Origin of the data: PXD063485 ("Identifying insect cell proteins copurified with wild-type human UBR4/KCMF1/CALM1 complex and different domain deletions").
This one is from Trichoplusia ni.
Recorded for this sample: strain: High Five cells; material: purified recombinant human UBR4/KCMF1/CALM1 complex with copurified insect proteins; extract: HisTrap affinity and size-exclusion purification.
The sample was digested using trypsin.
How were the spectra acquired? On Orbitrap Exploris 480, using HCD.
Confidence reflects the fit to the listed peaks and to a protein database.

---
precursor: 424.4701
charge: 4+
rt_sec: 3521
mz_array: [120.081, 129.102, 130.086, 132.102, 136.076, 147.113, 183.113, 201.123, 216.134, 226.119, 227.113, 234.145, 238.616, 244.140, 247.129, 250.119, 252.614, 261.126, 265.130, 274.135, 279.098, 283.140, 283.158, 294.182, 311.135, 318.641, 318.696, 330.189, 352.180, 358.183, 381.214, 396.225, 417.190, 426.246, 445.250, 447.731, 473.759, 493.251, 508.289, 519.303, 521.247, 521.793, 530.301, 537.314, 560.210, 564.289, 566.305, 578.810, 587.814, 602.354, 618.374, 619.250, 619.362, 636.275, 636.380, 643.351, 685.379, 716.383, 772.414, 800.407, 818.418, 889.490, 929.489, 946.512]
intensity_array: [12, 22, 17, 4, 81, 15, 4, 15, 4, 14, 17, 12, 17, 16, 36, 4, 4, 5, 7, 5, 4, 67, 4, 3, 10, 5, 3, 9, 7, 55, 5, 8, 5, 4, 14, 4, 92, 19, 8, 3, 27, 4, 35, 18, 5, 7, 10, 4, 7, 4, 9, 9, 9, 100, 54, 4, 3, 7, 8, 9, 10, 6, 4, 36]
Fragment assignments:
- y1, 147.113
- y2, 234.145
- y3, 381.214
- y4, 537.314
- y5, 636.380
- y5++, 318.696
- y8, 889.490
- y8++, 445.250
- y9, 946.512
- y9++, 473.759
- y10++, 530.301
- y11++, 587.814
- b2, 244.140
- b3, 358.183
- b4, 521.247
- b4++, 261.126
- b5, 636.275
- b5++, 318.641
- y1-H2O, 129.102
- y1-NH3, 130.086
- y2-H2O, 216.134
- y4-H2O, 519.303
- y5-H2O, 618.374
- y5-NH3, 619.362
- y9-NH3, 929.489
- y10-NH3++, 521.793
- y11-H2O++, 578.810
- b2-NH3, 227.113
- b4-NH3++, 252.614
- b5-NH3, 619.250
- a3, 330.189
- a4, 493.251
- internal-YD, 279.098
- internal-GN(-17.03)GV, 311.135
- immonium F, 120.081
- immonium Y, 136.076
Ranked matches:
1. SRNYDLGN(-17.03)GVVRFSK (fair)
Observed mass: 1693.851 Da